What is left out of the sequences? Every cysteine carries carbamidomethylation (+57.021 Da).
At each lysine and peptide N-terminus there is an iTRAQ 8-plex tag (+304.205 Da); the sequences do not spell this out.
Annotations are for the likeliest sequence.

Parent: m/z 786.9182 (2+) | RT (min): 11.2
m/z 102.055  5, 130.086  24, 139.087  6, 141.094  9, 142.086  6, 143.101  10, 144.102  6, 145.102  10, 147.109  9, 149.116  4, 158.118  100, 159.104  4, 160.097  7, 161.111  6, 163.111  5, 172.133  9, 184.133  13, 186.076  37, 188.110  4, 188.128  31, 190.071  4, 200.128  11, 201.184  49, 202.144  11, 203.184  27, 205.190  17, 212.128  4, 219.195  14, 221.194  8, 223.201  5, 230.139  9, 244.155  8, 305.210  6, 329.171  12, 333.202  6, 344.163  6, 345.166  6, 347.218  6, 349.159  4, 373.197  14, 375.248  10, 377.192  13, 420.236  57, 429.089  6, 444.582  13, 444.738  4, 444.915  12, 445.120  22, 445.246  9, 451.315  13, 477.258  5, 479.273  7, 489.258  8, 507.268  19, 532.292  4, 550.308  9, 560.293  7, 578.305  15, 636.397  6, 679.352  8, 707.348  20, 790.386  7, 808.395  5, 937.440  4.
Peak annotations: immonium E 102.055, whole tag 305.210, b1 420.236, y1 451.315, a2 479.273, b2-H2O 489.258, b2 507.268, a3 550.308, b3-H2O 560.293, b3 578.305, y3 636.397, a4 679.352, b4 707.348, b5-H2O 790.386, b5 808.395, b6 937.440
Best candidate: DSAETEGQK [0.99]
Modifications: only the fixed ones
Molecular formula: C51[13C]14H109N17[15N]2O25
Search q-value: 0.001

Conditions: Taxonomy: Rattus rattus. Conditions of this sample: material: INS-1E insulinoma cells; strain: INS-1E. Proteins were proteolysed with trypsin. Precursors were fragmented using HCD; instrument: LTQ Orbitrap Velos.